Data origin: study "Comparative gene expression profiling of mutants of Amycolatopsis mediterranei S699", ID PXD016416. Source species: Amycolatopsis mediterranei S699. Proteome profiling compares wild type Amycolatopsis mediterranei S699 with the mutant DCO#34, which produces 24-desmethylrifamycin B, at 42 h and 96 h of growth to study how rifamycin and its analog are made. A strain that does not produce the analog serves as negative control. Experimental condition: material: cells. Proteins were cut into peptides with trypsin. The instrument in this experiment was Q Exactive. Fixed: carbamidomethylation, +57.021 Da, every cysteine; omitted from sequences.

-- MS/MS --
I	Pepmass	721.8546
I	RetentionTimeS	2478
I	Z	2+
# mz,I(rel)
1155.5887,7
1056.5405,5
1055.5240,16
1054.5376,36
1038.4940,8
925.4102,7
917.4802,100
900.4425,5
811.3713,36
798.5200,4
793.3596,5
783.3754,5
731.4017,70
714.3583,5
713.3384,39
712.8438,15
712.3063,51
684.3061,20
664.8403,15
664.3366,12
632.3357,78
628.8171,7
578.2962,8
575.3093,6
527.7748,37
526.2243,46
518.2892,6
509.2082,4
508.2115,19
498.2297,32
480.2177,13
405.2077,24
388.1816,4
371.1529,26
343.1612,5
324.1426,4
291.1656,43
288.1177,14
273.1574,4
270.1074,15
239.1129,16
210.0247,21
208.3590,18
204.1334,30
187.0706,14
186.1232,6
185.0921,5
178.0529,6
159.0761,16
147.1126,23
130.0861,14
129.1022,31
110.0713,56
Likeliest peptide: DATTHWVGGLNSGK
Confidence: near certain, 99%
Modified residues: none
Molecular formula: C62H95N19O21
Calculated monoisotopic mass: 1441.6950 Da
Error: -0.2 ppm
Matched intensity: 90%
Bond coverage: 13 of 13
Protein: Osmotically inducible protein OsmC (RAM_14980, A0A9R0U868)
Species: Amycolatopsis mediterranei
Residues the ladder does not order: none
Annotation: y9 917.4802; y7 632.3357; y8 731.4017; imm(H) 110.0713; b6 712.3063; b5 526.2243; y3 291.1656; p-NH3++ 713.3384; y10++ 527.7748; b7 811.3713; y10 1054.5376; a5 498.2297; y1-H2O 129.1022; y2 204.1334; b4-H2O 371.1529; y4 405.2077; y1 147.1126; a6 684.3061; b5-H2O 508.2115; a2 159.0761; internal-TH 239.1129; y13++ M+1 664.8403; p-H2O++ 712.8438; b3-H2O 270.1074; y1-NH3 130.0861; b3 288.1177; b2 187.0706; y13++ 664.3366; y11++ 578.2962; b10 1038.4940; b9 925.4102; y11 1155.5887; y12++ 628.8171; y5 518.2892; y6 575.3093; y2-H2O 186.1232; b7-H2O 793.3596; a7 783.3754; internal-HW 324.1426; y3-H2O 273.1574; y4-NH3 388.1816